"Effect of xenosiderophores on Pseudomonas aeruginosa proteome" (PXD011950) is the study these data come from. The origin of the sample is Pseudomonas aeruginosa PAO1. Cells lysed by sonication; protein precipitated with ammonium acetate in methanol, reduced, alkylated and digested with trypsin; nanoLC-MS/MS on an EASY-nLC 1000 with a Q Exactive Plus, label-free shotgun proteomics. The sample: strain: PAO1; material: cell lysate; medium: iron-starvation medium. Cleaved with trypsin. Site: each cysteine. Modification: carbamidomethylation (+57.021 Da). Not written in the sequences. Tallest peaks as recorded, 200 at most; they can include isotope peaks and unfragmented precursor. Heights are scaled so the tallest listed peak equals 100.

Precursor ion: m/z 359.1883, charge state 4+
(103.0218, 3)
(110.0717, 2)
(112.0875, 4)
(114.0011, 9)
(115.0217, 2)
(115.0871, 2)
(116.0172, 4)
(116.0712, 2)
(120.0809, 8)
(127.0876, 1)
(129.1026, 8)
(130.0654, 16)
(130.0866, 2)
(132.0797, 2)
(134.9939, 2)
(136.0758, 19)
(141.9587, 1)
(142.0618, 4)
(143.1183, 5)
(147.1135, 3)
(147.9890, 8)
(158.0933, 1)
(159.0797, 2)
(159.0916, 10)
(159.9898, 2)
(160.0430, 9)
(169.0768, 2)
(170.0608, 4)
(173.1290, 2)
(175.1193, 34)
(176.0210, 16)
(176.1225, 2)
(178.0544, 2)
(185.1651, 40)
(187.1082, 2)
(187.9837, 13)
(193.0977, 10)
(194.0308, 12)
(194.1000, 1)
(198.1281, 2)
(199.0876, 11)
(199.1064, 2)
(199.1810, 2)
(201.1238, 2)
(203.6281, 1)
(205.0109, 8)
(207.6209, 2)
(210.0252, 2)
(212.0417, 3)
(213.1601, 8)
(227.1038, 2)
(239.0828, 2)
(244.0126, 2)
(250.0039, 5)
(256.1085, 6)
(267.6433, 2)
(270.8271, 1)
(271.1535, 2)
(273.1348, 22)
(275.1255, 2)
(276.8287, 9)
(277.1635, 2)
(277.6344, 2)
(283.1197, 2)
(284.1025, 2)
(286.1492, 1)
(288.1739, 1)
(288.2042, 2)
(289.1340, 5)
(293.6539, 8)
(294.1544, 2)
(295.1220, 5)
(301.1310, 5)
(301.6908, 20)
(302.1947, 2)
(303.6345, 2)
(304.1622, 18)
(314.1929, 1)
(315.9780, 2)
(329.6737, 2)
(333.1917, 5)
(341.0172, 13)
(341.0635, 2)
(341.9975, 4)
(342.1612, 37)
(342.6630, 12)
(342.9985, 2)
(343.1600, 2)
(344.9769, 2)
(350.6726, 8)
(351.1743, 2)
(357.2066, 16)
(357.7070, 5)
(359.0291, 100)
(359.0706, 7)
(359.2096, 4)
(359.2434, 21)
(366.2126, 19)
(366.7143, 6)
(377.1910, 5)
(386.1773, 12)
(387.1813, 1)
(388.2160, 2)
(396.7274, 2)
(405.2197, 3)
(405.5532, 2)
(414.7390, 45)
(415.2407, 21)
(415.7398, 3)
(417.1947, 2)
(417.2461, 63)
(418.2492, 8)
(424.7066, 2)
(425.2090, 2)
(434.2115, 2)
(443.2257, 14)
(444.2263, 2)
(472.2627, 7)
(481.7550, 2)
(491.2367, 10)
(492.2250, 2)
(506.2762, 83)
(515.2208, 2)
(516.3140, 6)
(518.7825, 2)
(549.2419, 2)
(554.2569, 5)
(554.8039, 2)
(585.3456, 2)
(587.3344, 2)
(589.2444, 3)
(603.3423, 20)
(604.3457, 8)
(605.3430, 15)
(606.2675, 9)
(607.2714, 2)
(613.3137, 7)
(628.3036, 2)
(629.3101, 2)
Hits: {"GYRNDPELSARR": "95%"}
PTMs: none; Chemical formula: C59H96N22O20; Monoisotopic mass: 1432.7171 Da; Mass error: +4.9 ppm; Matched intensity: 26%; Backbone bonds with an ion: 7 of 11; Neutral mass: 1432.724 Da; Stretches of unproven order: G1-Y2, L8-R11
Peak annotations: [(112.0875, "imm R-NH3"), (136.0758, "imm Y"), (158.0933, "y1-NH3+"), (175.1193, "y1+"), (176.1225, "y1+ isotope"), (193.0977, "a2+"), (194.1000, "a2+ isotope"), (276.8287, "y7+++"), (277.1635, "y7+++ isotope"), (295.1220, "b5-NH3++"), (301.6908, "y5++"), (302.1947, "y5++ isotope"), (303.6345, "b5++"), (314.1929, "y2-NH3+"), (343.1600, "b6-H2O++"), (357.2066, "y6-H2O++"), (357.7070, "y6-H2O++ isotope"), (366.2126, "y6++"), (366.7143, "y6++ isotope"), (377.1910, "b3+"), (386.1773, "RND internal"), (387.1813, "RND internal isotope"), (405.2197, "y10+++"), (405.5532, "y10+++ isotope"), (414.7390, "y7++"), (415.2407, "y7++ isotope"), (415.7398, "y7++ 2nd isotope"), (472.2627, "y4-NH3+"), (491.2367, "b4+"), (549.2419, "YRND internal"), (585.3456, "y5-NH3+"), (606.2675, "b5+"), (607.2714, "b5+ isotope")]